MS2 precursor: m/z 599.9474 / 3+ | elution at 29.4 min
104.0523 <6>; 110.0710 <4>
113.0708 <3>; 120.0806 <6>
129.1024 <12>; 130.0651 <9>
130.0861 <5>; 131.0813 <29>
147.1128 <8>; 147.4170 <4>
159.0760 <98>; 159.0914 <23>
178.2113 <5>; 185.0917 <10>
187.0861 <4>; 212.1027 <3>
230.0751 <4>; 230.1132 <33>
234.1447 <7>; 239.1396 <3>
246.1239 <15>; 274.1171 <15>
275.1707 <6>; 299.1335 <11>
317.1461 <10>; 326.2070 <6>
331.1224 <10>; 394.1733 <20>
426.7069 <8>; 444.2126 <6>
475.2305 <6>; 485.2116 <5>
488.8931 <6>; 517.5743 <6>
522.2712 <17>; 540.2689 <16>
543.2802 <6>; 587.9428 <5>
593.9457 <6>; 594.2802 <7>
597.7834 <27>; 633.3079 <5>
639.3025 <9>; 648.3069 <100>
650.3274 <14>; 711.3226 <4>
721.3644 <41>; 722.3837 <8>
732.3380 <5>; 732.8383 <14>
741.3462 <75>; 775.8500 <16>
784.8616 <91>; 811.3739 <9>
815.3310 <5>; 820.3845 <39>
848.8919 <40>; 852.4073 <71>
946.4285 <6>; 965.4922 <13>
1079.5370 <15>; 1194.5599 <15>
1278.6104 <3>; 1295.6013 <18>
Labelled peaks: Imm-M 104.0523, y1-H2O 129.1024, y1-NH3 130.0861, a2 131.0813, y1 147.1128, b2 159.0760, Imm-W 159.0914, b3-H2O 212.1027, int. DN 230.0751, b3 230.1132, y2 234.1447, int. SW-CO 246.1239, int. SW 274.1171, b4-H2O 299.1335, b4 317.1461, int. TDN 331.1224, y3 394.1733, y7^2 426.7069, int. TDNI 444.2126, b5-H2O 485.2116, y4 522.2712, y9^2 540.2689, prec-H2O^3 593.9457, prec-H2O^3 M+1 594.2802, y10^2 597.7834, y5-NH3 633.3079, y11-H2O^2 639.3025, y11^2 648.3069, y5 650.3274, y6 721.3644, y12-H2O^2 732.3380, y12-NH3^2 732.8383, y12^2 741.3462, y13-H2O^2 775.8500, y13^2 784.8616, y14-H2O^2 811.3739, b8-H2O 815.3310, y14^2 820.3845, y15^2 848.8919, y7 852.4073, b9 946.4285, y8 965.4922, y9 1079.5370, y10 1194.5599, y11 1295.6013
Possible peptides:
1) TGASWTDNIMAQKC(cam)SK | 99%
Modifications: carbamidomethylation on C14
Chemical formula: C74H120N22O26S2
Calculated monoisotopic mass: 1796.8186 Da
Error: +1.0 ppm
Matched intensity: 91%
Bond coverage: 15 of 15
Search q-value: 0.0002
Order not fixed by the main ion series: none

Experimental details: The sample: run type: standard; material: synthetic tryptic peptide pool. The instrument was Orbitrap Fusion ETD, and the fragmentation method was HCD. The sample consists of synthetic peptides.